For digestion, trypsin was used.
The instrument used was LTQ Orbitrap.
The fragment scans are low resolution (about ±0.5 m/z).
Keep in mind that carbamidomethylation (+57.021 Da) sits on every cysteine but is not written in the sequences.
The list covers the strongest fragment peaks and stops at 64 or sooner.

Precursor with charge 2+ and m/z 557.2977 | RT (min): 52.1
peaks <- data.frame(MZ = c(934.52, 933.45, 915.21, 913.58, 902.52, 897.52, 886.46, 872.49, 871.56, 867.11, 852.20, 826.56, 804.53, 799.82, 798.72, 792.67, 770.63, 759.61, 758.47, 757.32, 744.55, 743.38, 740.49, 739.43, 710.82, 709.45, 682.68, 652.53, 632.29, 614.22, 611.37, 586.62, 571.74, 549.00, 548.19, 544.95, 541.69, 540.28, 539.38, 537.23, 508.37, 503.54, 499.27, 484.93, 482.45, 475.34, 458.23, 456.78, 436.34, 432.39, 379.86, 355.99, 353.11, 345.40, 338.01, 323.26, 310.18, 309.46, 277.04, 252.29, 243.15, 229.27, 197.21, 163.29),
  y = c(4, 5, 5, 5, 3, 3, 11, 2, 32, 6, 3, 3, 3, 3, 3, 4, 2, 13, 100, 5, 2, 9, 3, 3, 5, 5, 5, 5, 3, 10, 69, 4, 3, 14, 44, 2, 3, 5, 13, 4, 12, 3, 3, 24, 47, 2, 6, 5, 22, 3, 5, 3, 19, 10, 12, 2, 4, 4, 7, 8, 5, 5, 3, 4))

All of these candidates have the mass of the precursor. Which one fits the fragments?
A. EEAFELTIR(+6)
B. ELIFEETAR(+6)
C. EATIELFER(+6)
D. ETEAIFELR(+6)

Answer: B
In terms of matched b and y ions, the counts are 2 for A, 13 for B, 5 for C and 1 for D.

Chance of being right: 99%
Identified fragments: y1-H2O (163.29); b2 (243.15); y2 (252.29); y3 (353.11); y7++ (436.34); a4 (475.34); y4 (482.45); p-H2O++ (548.19); y5 (611.37); y6-H2O (740.49); b6-H2O (743.38); b6-H2O iso1 (744.55); y6 (758.47); y6 iso1 (759.61); y7 (871.56); y7 iso1 (872.49); b8 (933.45)